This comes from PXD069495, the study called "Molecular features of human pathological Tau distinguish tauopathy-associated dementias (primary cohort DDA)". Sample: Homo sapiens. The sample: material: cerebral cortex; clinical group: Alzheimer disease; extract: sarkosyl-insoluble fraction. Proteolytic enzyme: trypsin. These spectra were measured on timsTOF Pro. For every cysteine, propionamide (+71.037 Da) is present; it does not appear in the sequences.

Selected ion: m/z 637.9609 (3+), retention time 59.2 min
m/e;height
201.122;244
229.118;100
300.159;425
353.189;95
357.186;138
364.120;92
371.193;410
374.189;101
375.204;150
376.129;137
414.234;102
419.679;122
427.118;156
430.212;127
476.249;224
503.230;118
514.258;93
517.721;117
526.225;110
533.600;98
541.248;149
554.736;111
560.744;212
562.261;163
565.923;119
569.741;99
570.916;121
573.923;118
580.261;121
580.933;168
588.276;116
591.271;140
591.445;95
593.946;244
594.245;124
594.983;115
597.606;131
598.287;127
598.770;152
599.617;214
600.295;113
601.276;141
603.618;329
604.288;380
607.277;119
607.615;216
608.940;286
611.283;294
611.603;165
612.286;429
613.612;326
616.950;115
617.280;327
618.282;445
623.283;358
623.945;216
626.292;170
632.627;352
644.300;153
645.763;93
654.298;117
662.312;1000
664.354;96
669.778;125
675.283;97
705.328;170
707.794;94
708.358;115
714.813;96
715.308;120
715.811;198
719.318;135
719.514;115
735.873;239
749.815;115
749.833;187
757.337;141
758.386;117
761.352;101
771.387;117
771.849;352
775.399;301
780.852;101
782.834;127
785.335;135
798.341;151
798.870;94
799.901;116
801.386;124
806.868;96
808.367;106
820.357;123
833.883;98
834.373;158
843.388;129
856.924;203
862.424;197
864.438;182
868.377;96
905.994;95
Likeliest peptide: DLAALGDKVNSLGETAER plus an iron(III) ion in place of three protons (+52.911 Da), site not determined (confidence 0.90)
Species: Homo sapiens | Neutral mass: 1910.861 Da
Identified fragments: 201.122 a2, 229.118 b2, 300.159 b3, 353.189 b4-H2O, 357.186 y3-H2O, 371.193 b4, 375.204 y3, 414.234 int(VNSL), 476.249 y4, 588.276 y5-NH3, 599.617 y17 3+, 617.280 b12-NH3 2+, 644.300 y6-H2O, 654.298 b13 2+, 662.312 y6, 714.813 y13 2+, 758.386 y7-NH3, 775.399 y7, 798.341 y15-NH3 2+, 806.868 y15 2+, 833.883 y16-NH3 2+, 862.424 y8